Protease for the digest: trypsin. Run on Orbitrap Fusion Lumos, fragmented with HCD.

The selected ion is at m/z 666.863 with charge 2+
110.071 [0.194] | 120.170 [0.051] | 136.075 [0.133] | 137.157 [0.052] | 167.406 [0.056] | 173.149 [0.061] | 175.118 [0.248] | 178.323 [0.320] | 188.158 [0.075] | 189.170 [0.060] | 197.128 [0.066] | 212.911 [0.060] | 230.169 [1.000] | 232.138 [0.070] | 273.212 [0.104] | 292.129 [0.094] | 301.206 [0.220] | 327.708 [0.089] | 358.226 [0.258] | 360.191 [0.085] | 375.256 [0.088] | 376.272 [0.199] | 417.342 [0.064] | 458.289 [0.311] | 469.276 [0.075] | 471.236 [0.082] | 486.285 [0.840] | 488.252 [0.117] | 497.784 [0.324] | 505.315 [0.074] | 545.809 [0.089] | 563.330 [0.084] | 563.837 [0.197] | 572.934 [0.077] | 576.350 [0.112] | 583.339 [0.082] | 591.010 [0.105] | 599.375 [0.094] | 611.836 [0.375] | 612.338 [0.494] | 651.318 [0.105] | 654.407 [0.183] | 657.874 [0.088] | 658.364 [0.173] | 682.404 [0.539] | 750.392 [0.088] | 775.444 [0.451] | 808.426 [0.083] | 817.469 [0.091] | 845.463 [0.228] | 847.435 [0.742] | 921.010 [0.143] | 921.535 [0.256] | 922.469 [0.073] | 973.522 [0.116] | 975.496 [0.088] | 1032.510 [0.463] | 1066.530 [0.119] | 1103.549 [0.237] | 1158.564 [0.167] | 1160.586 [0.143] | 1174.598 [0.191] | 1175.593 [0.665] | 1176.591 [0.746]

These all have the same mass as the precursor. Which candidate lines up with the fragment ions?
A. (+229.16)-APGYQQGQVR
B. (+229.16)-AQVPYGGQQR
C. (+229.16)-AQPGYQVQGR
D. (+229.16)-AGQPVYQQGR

The answer is D. Matched ions (b and y): 3 for A, 5 for B, 7 for C and 15 for D.

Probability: 99%
Assigned peaks:
175.118 y1+
232.138 y2+
360.191 y3+
488.252 y4+
651.318 y5+
750.392 y6+
847.435 y7+
975.496 y8+
1032.510 y9+
301.206 b1+
358.226 b2+
486.285 b3+
583.339 b4+
682.404 b5+
845.463 b6+
973.522 b7+
273.212 a1+
458.289 a3+
654.407 a5+
817.469 a6+
136.075 immonium Y
230.169 whole tag